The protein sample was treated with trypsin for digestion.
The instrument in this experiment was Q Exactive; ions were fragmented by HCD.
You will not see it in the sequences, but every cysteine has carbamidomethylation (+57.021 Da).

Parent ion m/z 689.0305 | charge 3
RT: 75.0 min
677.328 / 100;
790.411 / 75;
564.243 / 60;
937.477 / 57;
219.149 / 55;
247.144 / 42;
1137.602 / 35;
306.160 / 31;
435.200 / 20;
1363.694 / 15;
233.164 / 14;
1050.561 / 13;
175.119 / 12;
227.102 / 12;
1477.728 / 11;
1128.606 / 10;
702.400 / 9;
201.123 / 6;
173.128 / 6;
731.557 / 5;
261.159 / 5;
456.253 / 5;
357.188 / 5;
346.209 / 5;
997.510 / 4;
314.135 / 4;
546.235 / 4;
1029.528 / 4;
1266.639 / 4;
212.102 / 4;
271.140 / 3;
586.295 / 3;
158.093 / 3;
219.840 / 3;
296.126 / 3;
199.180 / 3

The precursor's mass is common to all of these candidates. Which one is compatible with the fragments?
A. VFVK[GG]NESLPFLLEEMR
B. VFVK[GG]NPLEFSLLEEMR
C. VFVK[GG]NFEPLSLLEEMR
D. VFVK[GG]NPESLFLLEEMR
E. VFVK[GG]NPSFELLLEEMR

D. Compare the matched b and y ions: 13 for A, 12 for B, 11 for C, 16 for D and 12 for E.

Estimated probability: 0.99
Fragment assignments:
175.12 → y1+
306.16 → y2+
435.20 → y3+
564.24 → y4+
677.33 → y5+
790.41 → y6+
937.48 → y7+
1050.56 → y8+
1137.60 → y9+
1266.64 → y10+
1363.69 → y11+
1477.73 → y12+
247.14 → b2+
346.21 → b3+
702.40 → b5+
1128.61 → b9+
158.09 → y1-NH3+
546.24 → y4-H2O+
997.51 → b8-H2O+
219.15 → a2+
173.13 → internal SL-CO
201.12 → internal SL
212.10 → internal NP
227.10 → internal PE
233.16 → internal LF-CO
261.16 → internal LF
296.13 → internal PES-H2O
314.14 → internal PES
357.19 → internal K[GG]N
456.25 → internal VK[GG]N